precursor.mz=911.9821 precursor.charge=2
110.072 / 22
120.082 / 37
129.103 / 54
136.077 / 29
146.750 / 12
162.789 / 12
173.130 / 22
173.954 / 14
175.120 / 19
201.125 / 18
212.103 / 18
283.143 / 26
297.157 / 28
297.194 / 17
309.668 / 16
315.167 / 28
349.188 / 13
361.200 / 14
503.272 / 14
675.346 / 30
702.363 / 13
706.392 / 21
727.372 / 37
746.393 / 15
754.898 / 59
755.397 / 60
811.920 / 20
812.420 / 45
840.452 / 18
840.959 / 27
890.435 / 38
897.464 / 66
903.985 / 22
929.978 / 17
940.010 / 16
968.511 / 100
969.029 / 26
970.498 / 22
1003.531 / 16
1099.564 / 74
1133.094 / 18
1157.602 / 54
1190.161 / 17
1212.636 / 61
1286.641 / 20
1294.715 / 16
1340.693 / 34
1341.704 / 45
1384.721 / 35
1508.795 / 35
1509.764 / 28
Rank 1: TVNPAQLMAGISHAAWR (high, 99%)
Chemical formula: C80H127N25O22S
Calculated mass: 1821.9308 Da
Error: +10.3 ppm
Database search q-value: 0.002
Species: Acididesulfobacillus acetoxydans
Identified fragments: immonium H at 110.072; a(2) at 173.130; y(1) at 175.120; b(2) at 201.125; int(NP) at 212.103; int(NPA) at 283.143; b(3)-H2O at 297.157; b(3) at 315.167; y(2) at 361.200; y(4) at 503.272; b(7)-H2O at 706.392; y(6) at 727.372; y(14)-NH3^2 at 746.393; y(14)^2 at 754.898; y(14)^2 isotope at 755.397; y(15)^2 at 811.920; y(7) at 840.452; y(8) at 897.464; y(9) at 968.511; y(10) at 1099.564; y(11) at 1212.636; y(12) at 1340.693; y(12) isotope at 1341.704; y(14) at 1508.795

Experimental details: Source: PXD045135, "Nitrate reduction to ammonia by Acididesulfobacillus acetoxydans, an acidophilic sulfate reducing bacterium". Sample species: Acididesulfobacillus acetoxydans. The sample: strain: DSM 29876; material: cells; medium: anoxic basal medium with glycerol and yeast extract; time: mid-exponential phase; treatment: nitrate as electron acceptor (20 mM nitrate). Proteins were subjected to digestion with trypsin. Instrument: Orbitrap Exploris 480; fragmentation: HCD.